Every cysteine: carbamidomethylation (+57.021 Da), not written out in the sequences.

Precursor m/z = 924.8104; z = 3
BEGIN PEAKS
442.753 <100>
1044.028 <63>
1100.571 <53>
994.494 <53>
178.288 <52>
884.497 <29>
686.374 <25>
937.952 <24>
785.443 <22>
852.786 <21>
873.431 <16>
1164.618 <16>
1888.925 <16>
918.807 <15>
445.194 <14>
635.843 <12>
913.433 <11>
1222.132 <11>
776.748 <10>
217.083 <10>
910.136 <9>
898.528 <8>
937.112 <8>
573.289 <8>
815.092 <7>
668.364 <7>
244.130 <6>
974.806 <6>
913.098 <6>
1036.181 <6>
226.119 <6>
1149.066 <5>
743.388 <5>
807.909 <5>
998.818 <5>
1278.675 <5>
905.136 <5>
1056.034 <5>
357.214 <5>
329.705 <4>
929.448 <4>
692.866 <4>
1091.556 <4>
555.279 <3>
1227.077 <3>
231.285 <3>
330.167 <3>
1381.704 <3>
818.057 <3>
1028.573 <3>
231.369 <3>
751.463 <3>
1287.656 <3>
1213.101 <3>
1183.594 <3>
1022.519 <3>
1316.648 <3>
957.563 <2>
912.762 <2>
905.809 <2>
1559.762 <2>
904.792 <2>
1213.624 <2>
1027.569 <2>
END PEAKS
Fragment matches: 217.083 is b2 | 244.130 is int(DK) | 329.705 is y5²⁺ | 330.167 is b3 | 357.214 is int(LDK) | 442.753 is y7²⁺ | 445.194 is b4 | 555.279 is b5-H2O | 573.289 is b5 | 635.843 is y11²⁺ | 668.364 is b6-H2O | 686.374 is b6 | 692.866 is y12²⁺ | 743.388 is y13²⁺ | 785.443 is b7 | 807.909 is y14²⁺ | 815.092 is y21³⁺ | 852.786 is y22³⁺ | 873.431 is y15²⁺ | 884.497 is y7 | 898.528 is b8 | 918.807 is parent-H2O³⁺ | 937.952 is y16²⁺ | 994.494 is y17²⁺ | 1027.569 is b9 | 1044.028 is y18²⁺ | 1091.556 is y19-H2O²⁺ | 1100.571 is y19²⁺ | 1164.618 is y20²⁺ | 1213.101 is b22-NH3²⁺ | 1213.624 is y21-NH3²⁺ | 1222.132 is y21²⁺ | 1278.675 is y22²⁺ | 1287.656 is b11 | 1559.762 is b14 | 1888.925 is b17
First choice: TDLDKLVIEMETNGTIDPEE(+14.02)AIRR
Assignment confidence: 0.50
Other possibilities: TDLDKLVIEMETNGTIDPEEAIR(+14.02)R (confidence 0.25); TDLDKLVIEMETNGTIDPE(+14.02)EAIRR (confidence 0.15); none of these (confidence 0.10)
The peaks do not settle the modification site.
Species: Escherichia coli | Neutral mass: 2771.409 Da

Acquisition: Taxonomy: Escherichia coli. Sample details: fraction: peptide SEC fraction 7. Proteolysis was carried out with trypsin. Fragment spectra were generated by HCD and measured on Orbitrap Fusion Lumos.